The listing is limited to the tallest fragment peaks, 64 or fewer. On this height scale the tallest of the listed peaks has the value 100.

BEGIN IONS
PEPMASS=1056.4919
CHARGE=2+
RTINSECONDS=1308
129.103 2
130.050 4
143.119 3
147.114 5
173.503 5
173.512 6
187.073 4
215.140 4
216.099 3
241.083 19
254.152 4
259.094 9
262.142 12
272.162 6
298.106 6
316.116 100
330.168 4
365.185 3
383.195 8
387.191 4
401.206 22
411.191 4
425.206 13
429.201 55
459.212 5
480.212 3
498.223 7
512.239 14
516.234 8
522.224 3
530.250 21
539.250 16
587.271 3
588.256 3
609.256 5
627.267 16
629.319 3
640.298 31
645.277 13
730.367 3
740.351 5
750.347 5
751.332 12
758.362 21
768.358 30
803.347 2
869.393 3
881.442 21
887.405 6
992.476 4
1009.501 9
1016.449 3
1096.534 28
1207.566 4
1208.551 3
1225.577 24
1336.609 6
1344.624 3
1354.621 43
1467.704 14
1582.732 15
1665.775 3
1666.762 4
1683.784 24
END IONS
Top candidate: [+42.0106]-SEGITDIEESQIQTNYDK
Confidence: 99%
Mods: acetylation on the N-terminus | Elemental formula: C88H138N22O38 | Mass error: +7.1 ppm | Bonds covered: 17 of 17 | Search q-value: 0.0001 | Protein: ATP-dependent RNA helicase eIF4A (TIF1, P10081) | Position in protein: 2-19 | Observed mass: 2110.969 Da
Peak assignments:
y1-H2O 129.103
b1 130.050
y1 147.114
int(EG) 187.073
int(IT) 215.140
int(SQ) 216.099
b2-H2O 241.083
int(GIT-H2O) 254.152
b2 259.094
y2 262.142
int(GIT) 272.162
b3-H2O 298.106
b3 316.116
int(ITD) 330.168
int(GITD) 387.191
a4 401.206
b4-H2O 411.191
y3 425.206
b4 429.201
int(TDIE) 459.212
b5-H2O 512.239
y4-NH3 522.224
b5 530.250
y4 539.250
b6-H2O 627.267
y5 640.298
b6 645.277
a7 730.367
b7-H2O 740.351
y6-H2O 750.347
y6-NH3 751.332
b7 758.362
y6 768.358
b8-H2O 869.393
y7 881.442
b8 887.405
y8-NH3 992.476
y8 1009.501
b9 1016.449
y9 1096.534
y10-H2O 1207.566
y10-NH3 1208.551
y10 1225.577
y11-H2O 1336.609
b12 1344.624
y11 1354.621
y12 1467.704
y13 1582.732
y14-H2O 1665.775
y14-NH3 1666.762
y14 1683.784

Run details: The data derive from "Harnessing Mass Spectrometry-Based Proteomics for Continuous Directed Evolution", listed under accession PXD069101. The sample analysed here came from Saccharomyces cerevisiae. Recorded for this sample: method: nano C18 LC, Orbitrap Fusion DDA, label-free. The protease used was trypsin. Ion dissociation was performed by HCD.